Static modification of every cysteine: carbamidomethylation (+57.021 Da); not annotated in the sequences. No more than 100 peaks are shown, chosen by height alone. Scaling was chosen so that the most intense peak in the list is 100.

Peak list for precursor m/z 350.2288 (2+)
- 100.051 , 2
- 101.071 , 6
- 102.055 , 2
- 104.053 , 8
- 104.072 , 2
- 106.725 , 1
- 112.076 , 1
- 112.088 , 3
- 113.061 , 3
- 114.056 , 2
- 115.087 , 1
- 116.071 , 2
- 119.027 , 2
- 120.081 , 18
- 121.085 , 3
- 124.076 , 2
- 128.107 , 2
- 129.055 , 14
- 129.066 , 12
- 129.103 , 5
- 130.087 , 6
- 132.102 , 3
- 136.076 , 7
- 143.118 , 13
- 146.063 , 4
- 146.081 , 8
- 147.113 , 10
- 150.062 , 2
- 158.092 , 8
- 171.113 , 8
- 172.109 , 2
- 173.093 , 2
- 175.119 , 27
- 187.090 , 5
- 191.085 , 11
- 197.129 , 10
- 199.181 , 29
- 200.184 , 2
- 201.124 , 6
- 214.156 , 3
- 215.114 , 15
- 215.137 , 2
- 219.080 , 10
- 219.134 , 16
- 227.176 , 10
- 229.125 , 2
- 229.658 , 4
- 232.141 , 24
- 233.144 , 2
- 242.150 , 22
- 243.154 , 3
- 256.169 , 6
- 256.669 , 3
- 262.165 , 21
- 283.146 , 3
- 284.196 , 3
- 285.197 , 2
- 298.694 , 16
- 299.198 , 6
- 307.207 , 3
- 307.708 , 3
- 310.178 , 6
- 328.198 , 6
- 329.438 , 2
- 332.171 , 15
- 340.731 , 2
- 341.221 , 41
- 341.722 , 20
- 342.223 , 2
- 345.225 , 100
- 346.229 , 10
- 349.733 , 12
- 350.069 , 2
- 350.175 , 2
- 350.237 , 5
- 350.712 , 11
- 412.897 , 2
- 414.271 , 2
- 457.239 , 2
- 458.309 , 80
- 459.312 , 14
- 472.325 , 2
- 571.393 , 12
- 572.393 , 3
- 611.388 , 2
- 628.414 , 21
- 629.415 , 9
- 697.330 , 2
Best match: AGLIIGR (firm)
Formula: C31H58N10O8
Theoretical neutral mass: 698.4439 Da
Mass error: -1.2 ppm
Intensity explained: 63%
Ions assigned:
  101.071 a2
  112.088 R-NH3 immonium
  129.066 b2
  143.118 internal GL-CO
  158.092 y1-NH3
  171.113 internal GL
  175.119 y1
  199.181 internal LI-CO
  200.184 internal LI-CO 13C
  214.156 a3
  215.114 y2-NH3
  227.176 internal LI
  229.658 y4^2+
  232.141 y2
  233.144 y2 13C
  242.150 b3
  243.154 b3 13C
  284.196 internal GLI
  328.198 y3-NH3
  341.221 parent-H2O^2+
  341.722 parent-H2O^2+ 13C
  342.223 parent-H2O^2+ 13C2
  345.225 y3
  346.229 y3 13C
  458.309 y4
  459.312 y4 13C
  571.393 y5
  572.393 y5 13C
  611.388 y6-NH3
  628.414 y6
  629.415 y6 13C

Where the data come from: Protease for the digest: trypsin. Setup: Q Exactive HF, HCD.